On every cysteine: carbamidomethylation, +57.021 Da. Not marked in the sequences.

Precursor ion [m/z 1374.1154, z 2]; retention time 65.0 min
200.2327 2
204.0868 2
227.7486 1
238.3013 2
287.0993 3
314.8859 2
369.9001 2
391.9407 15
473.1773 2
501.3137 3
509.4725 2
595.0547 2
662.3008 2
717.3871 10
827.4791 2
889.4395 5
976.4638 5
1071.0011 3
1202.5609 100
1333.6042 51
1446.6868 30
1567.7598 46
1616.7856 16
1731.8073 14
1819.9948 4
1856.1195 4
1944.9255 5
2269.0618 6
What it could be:
1) DGNWNSQDVDGLIMPESGDSEQVVR - 0.90
PTMs: none
Molecular formula: C113H175N33O45S
Error: +0.8 ppm
Explained intensity: 70%
Backbone bonds with an ion: 11 of 24
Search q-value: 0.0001
Neutral mass: 2746.216 Da
Order not fixed by the main ion series: D1-N3, N5-V9, G11-L12, P15-E16, G18-D19, S20-E21, Q22-R25
Peak assignments: 501.3137 is y4; 717.3871 is y6; 889.4395 is y8; 976.4638 is y9; 1202.5609 is y11; 1333.6042 is y12; 1446.6868 is y13; 1616.7856 is y15; 1731.8073 is y16; 287.0993 is b3; 473.1773 is b4

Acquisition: organism=Schistosoma mansoni. Sample details: material: esophageal fragment; time: adult, 45 days after mouse infection. Peptides were generated by digestion with trypsin.